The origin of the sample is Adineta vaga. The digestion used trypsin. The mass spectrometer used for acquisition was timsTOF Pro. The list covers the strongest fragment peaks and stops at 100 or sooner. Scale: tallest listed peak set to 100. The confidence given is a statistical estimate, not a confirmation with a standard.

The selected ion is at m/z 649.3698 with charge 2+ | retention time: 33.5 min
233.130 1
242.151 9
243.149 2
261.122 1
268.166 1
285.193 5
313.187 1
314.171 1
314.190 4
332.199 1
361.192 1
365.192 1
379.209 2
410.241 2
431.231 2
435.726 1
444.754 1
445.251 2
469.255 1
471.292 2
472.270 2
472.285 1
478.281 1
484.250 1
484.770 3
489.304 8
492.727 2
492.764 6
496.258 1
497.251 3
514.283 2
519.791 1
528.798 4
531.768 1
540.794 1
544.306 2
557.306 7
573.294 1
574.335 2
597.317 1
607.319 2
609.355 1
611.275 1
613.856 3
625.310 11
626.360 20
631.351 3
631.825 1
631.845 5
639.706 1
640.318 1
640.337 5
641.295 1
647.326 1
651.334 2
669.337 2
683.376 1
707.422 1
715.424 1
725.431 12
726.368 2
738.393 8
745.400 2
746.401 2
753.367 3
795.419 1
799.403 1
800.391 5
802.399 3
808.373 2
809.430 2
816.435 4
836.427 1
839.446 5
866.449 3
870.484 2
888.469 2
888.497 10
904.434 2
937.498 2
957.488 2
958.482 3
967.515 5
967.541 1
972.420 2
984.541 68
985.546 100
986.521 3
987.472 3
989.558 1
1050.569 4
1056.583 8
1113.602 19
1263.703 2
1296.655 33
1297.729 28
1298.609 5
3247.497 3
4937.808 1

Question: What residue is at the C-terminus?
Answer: K = lysine.

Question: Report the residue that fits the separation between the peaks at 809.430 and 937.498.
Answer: Between the peaks lies a gap of 128.068, matching glutamine (Q), for which the residue mass is 128.059.

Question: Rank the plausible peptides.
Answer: ALGAPYVHQLTK [0.99]

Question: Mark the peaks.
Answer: internal PY-CO at 233.130, b3 at 242.151, internal PY at 261.122, a4 at 285.193, b4 at 313.187, internal VHQ at 365.192, internal HQL at 379.209, b5 at 410.241, internal APYV at 431.231, y7++ at 444.754, b9++ at 469.255, y4-H2O at 471.292, y4-NH3 at 472.270, internal VHQL at 478.281, y8-NH3++ at 484.770, y4 at 489.304, internal PYVH at 497.251, y9-H2O++ at 519.791, y9++ at 528.798, y10++ at 557.306, b6 at 573.294, y11++ at 613.856, internal PYVHQ at 625.310, y5 at 626.360, y6-H2O at 707.422, y6 at 725.431, internal PYVHQL at 738.393, b8 at 809.430, y7-H2O at 870.484, y7 at 888.497, b9 at 937.498, y8-H2O at 967.541, y8 at 985.546, b10 at 1050.569, y9 at 1056.583, y10 at 1113.602, p at 1297.729

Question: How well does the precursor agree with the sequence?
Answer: The mass error is +4.6 ppm, as the calculated m/z is 649.3668.

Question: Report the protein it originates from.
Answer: Importin N-terminal domain-containing protein (EDS130_LOCUS15797, A0A814I6W0, Adineta ricciae), residues 697 to 708; it is shared, with other genes numbering 5.

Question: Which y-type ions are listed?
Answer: y4, y5, y6, y7, y8, y9, y10 and y11.